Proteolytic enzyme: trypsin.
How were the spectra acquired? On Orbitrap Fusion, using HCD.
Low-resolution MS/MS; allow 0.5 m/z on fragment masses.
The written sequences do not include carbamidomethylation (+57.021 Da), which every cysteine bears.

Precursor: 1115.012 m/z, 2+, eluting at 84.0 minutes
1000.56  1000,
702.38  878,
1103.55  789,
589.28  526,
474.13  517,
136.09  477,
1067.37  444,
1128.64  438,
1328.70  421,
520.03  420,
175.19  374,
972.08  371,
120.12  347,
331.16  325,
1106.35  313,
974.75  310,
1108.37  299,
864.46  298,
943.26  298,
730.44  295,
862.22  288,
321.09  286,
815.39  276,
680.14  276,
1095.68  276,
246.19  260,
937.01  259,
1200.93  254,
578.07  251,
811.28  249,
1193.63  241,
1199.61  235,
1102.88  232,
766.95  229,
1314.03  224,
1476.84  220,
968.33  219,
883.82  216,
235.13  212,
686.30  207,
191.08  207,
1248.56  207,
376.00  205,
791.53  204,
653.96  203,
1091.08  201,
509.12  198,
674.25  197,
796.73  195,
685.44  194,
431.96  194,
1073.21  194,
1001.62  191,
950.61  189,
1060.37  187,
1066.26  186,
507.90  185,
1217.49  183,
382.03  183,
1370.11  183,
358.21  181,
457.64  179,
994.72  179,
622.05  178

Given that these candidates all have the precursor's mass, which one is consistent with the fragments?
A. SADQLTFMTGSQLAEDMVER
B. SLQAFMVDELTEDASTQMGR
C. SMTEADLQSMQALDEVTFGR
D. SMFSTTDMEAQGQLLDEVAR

SMFSTTDMEAQGQLLDEVAR, listed as D.

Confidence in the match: very strong
Fragment assignments: 120.12: imm F; 175.19: y1; 191.08: a2; 246.19: y2; 474.13: y4; 589.28: y5; 685.44: y6-NH3; 702.38: y6; 730.44: y13 2+; 815.39: y7; 1000.56: y9; 1001.62: y9 isotope; 1106.35: prec-H2O 2+; 1128.64: y10; 1199.61: y11; 1328.70: y12